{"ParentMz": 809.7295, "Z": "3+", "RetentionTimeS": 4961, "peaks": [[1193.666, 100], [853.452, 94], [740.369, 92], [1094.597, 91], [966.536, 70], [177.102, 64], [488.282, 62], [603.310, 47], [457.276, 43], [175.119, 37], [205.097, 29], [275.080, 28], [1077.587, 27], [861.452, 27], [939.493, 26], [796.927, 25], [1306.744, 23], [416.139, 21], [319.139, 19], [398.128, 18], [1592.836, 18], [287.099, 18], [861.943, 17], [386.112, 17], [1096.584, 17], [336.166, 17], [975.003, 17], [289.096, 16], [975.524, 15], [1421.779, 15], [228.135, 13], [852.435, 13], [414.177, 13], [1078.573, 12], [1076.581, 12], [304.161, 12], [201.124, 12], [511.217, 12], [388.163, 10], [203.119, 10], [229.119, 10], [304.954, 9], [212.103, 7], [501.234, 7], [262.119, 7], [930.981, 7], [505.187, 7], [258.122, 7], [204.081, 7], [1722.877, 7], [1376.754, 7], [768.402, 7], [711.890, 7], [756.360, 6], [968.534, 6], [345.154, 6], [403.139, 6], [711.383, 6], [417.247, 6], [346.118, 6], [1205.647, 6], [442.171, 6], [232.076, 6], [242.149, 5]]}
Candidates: {"GFNC(+57.02)AGVEGNDIVQLLHDAIER": 0.99}
Mods: carbamidomethylation on C4
Precursor error: +0.7 ppm
Intensity explained: 79%
Cleavages seen: 19 of 21
Protein's organism: Dreissena polymorpha
Measured neutral mass: 2426.167 Da
Stretches of unproven order: G1-F2, G6-V7
Peak assignments:
175.119: y1
177.102: a2
201.124: int VE-CO
204.081: int C(+57.02)A-CO
205.097: b2
228.135: int VQ
229.119: int VE
232.076: int C(+57.02)A
242.149: int QL
262.119: int FN
275.080: int NC(+57.02)
287.099: int GND
289.096: int C(+57.02)AG
304.161: y2
319.139: b3
346.118: int NC(+57.02)A
388.163: int C(+57.02)AGV
403.139: int NC(+57.02)AG
416.139: int EGND
417.247: y3
488.282: y4
603.310: y5
711.383: y12²⁺
711.890: y12²⁺ isotope
740.369: y6
768.402: y13²⁺
796.927: y14²⁺
852.435: y15-H2O²⁺
853.452: y7
861.452: y15²⁺
930.981: y17-NH3²⁺
939.493: y17²⁺
966.536: y8
975.003: y18²⁺
1076.581: y9-H2O
1094.597: y9
1193.666: y10
1306.744: y11
1421.779: y12
1592.836: y14

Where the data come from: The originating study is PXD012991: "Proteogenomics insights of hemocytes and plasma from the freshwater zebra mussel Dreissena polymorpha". Taxonomy: Dreissena polymorpha. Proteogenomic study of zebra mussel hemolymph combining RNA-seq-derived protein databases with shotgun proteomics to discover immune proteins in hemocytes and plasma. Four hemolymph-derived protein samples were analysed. Protease used: trypsin. For these measurements the instrument was Q Exactive.